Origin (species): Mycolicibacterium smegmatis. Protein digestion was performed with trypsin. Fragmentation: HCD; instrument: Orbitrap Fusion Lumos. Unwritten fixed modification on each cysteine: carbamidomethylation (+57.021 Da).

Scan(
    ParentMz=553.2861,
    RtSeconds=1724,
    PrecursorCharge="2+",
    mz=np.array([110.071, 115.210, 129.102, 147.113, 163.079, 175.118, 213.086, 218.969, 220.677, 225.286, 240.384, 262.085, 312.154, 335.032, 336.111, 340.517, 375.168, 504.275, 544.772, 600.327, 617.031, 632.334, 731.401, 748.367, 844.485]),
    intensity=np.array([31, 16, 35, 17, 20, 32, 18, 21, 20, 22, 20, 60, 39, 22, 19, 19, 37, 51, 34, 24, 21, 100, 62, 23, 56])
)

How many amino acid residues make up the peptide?
Its length is 9 residues.

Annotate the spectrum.
175.118,y1
504.275,y4
632.334,y5
731.401,y6
844.485,y7
262.085,b2
375.168,b3
544.772,prec-NH3²⁺

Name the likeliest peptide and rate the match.
M[+15.9949]NLVQSIER (very high)

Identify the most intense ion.
m/z 632.334 is y5: the last 5 residues (QSIER), charge 1+.

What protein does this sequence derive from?
Uncharacterized protein (MSMEI_0387, I7FD99), residues 1 to 9.

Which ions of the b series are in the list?
b2 and b3.

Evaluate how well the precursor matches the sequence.
Computed m/z 553.2871, giving -1.9 ppm error.